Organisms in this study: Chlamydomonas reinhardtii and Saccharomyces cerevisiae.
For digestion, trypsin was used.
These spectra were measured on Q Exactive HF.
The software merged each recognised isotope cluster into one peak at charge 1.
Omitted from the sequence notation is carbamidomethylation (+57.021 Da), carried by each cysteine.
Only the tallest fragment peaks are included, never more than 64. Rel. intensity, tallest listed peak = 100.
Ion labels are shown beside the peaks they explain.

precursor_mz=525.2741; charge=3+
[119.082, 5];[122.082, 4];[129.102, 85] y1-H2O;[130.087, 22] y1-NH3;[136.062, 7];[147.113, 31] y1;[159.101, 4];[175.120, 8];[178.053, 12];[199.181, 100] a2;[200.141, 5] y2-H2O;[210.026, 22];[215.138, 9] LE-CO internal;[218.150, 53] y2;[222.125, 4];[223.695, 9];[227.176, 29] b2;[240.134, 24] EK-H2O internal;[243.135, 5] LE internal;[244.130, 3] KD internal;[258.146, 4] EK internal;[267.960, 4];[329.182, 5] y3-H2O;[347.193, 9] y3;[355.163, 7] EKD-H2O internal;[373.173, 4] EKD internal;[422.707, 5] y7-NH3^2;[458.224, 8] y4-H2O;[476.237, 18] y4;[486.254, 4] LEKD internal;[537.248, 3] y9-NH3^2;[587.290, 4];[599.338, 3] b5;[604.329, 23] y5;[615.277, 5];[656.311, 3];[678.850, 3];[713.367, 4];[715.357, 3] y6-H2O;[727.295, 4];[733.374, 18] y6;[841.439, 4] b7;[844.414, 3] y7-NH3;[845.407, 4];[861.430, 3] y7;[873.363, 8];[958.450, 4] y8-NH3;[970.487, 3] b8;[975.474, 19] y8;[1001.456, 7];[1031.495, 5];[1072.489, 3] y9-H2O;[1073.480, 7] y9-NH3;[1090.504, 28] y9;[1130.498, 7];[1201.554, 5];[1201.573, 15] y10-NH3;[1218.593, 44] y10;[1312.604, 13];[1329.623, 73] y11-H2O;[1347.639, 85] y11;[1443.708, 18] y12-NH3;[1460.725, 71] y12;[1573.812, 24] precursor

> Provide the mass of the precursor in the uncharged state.
Evaluating 3 × (m/z − 1.00728) gives 1572.800 Da.

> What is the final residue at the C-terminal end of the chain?
Lysine (K)

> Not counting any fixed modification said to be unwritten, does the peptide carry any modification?
No, none.

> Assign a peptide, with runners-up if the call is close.
LLEKDNQEKEEAK
Probability: 99%